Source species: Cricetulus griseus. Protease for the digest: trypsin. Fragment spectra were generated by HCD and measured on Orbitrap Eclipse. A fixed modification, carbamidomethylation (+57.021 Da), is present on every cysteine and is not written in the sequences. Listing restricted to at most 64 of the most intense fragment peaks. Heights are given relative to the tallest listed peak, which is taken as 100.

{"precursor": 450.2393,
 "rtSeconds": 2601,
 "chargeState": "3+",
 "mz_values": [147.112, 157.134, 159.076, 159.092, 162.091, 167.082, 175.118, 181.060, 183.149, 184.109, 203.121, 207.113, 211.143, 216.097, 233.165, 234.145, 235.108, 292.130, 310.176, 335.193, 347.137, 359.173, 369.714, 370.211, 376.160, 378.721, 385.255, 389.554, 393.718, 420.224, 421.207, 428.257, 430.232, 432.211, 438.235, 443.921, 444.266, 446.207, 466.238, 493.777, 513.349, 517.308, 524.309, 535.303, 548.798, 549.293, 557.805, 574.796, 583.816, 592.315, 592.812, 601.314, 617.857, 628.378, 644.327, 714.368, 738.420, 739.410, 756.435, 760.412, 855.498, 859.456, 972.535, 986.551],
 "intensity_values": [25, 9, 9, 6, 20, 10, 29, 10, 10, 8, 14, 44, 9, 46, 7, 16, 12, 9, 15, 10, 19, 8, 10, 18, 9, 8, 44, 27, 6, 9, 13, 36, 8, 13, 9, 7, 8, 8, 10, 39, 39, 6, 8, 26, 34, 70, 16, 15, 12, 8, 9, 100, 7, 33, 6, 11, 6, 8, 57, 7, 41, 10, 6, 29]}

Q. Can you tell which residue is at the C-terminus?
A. Arginine, written R.

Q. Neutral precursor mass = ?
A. Result 1347.696 Da; calc: (m/z − 1.00728) × 3.

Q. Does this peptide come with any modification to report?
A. No modifications to list.

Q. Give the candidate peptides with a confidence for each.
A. FSQMVQDKPLR
Probability: 99%

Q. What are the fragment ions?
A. 175.118 -> y1, 183.149 -> int(PL-CO), 207.113 -> a2, 211.143 -> int(PL), 216.097 -> int(SQ), 235.108 -> b2, 347.137 -> int(SQM), 359.173 -> int(QMV), 369.714 -> y6-H2O++, 370.211 -> y6-NH3++, 378.721 -> y6++, 385.255 -> y3, 428.257 -> y7++, 446.207 -> int(SQMV), 493.777 -> y8++, 513.349 -> y4, 548.798 -> y9-H2O++, 549.293 -> y9-NH3++, 557.805 -> y9++, 592.315 -> y10-H2O++, 592.812 -> y10-NH3++, 601.314 -> y10++, 628.378 -> y5, 738.420 -> y6-H2O, 739.410 -> y6-NH3, 756.435 -> y6, 855.498 -> y7, 986.551 -> y8